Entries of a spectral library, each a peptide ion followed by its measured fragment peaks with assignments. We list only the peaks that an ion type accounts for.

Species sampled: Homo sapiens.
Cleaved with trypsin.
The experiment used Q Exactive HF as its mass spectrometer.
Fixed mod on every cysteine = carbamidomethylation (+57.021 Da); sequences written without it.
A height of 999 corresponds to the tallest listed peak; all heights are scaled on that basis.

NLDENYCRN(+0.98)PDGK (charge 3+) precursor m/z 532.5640
129.102 / 483 (y1-H2O+)
130.086 / 118 (y1-NH3+)
136.076 / 38 (Imm-Y)
147.113 / 130 (y1+)
186.125 / 116 (y2-H2O+)
187.108 / 35 (y2-NH3+)
200.139 / 999 (a2+)
204.135 / 896 (y2+)
211.109 / 41 (b2-NH3+)
213.086 / 33 (internal N(+0.98)P)
216.099 / 47 (internal EN-CO)
217.082 / 58 (internal DE-CO)
228.135 / 231 (b2+)
244.092 / 38 (internal EN)
245.075 / 49 (internal DE)
319.162 / 100 (y3+)
359.120 / 43 (internal DEN)
398.203 / 141 (y4-H2O+)
416.214 / 736 (y4+)
505.721 / 46 (y8++)
562.745 / 59 (y9++)
618.753 / 52 (y10-NH3++)
627.267 / 110 (y10++)
675.771 / 32 (y11-H2O++)
684.776 / 309 (y11++)
741.315 / 46 (y12++)
847.370 / 96 (y7+)
1010.445 / 42 (y8+)
Certainty: near certain

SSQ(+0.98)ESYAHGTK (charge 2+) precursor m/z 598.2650
84.045 / 123 (Imm-E-H2O)
84.081 / 58 (Imm-K-NH3)
102.056 / 490 (Imm-E)
110.072 / 70 (Imm-H)
129.102 / 52 (y1-H2O+)
130.087 / 42 (y1-NH3+)
136.076 / 67 (Imm-Y)
147.076 / 607 (a2+)
147.113 / 182 (y1+)
157.061 / 341 (b2-H2O+)
175.072 / 454 (b2+)
189.087 / 77 (internal SQ(+0.98)-CO)
199.072 / 127 (internal SQ(+0.98)-H2O)
217.083 / 193 (internal SQ(+0.98))
231.098 / 41 (internal Q(+0.98)E-CO)
241.083 / 129 (internal Q(+0.98)E-H2O)
248.162 / 125 (y2+)
259.093 / 218 (internal Q(+0.98)E)
286.104 / 603 (b3-H2O+)
304.114 / 131 (b3+)
305.183 / 451 (y3+)
328.114 / 57 (internal SQ(+0.98)E-H2O)
346.124 / 60 (internal SQ(+0.98)E)
433.155 / 45 (b4+)
442.242 / 396 (y4+)
502.231 / 286 (y9-H2O++)
511.232 / 56 (y9++)
511.734 / 65 (y9++ iso1)
513.279 / 399 (y5+)
545.747 / 59 (y10-H2O++)
554.748 / 205 (y10++)
589.257 / 141 (prec-H2O++)
658.328 / 54 (y6-H2O+)
676.342 / 331 (y6+)
745.367 / 75 (y7-H2O+)
763.374 / 999 (y7+)
874.415 / 242 (y8-H2O+)
875.393 / 56 (y8-NH3+)
892.415 / 796 (y8+)
1003.442 / 141 (y9-H2O+)
1021.465 / 389 (y9+)
Certainty: near certain